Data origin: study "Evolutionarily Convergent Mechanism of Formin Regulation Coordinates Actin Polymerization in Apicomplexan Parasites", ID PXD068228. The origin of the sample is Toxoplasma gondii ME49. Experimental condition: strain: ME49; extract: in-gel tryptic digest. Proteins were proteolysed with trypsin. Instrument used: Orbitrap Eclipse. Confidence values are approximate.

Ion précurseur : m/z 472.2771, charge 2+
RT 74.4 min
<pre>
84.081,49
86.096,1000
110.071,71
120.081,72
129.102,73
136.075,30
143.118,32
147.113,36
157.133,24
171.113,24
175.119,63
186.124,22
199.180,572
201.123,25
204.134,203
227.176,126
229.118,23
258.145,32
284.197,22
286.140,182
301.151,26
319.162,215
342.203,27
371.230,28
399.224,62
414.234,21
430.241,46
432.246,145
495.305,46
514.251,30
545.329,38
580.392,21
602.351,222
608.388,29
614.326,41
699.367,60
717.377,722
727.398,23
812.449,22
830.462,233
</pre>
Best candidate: LLDGLLDGK (99%)
Chemical formula: C42H74N10O14
Calculated monoisotopic mass: 942.5386 Da
Mass error: +1.1 ppm
Matched intensity: 89%
Bond coverage: 8 of 8
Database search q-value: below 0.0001
Measured neutral mass: 942.540 Da
Order taken from the database: none
Explained peaks:
<pre>
84.081,49 [K-NH3 immonium]
86.096,1000 [L/I immonium]
110.071,71 [?]
120.081,72 [?]
129.102,73 [y(1)-H2O]
136.075,30 [?]
143.118,32 [internal-GL-CO]
147.113,36 [y(1)]
157.133,24 [?]
171.113,24 [internal-GL]
175.119,63 [?]
186.124,22 [y(2)-H2O]
199.180,572 [a(2)]
201.123,25 [internal-LD-CO]
204.134,203 [y(2)]
227.176,126 [b(2)]
229.118,23 [internal-LD]
258.145,32 [?]
284.197,22 [internal-GLL]
286.140,182 [internal-LDG]
301.151,26 [y(3)-H2O]
319.162,215 [y(3)]
342.203,27 [b(3)]
371.230,28 [a(4)]
399.224,62 [b(4)]
414.234,21 [y(4)-H2O]
430.241,46 [?]
432.246,145 [y(4)]
495.305,46 [?]
514.251,30 [?]
545.329,38 [y(5)]
580.392,21 [?]
602.351,222 [y(6)]
608.388,29 [?]
614.326,41 [?]
699.367,60 [y(7)-H2O]
717.377,722 [y(7)]
727.398,23 [?]
812.449,22 [y(8)-H2O]
830.462,233 [y(8)]
</pre>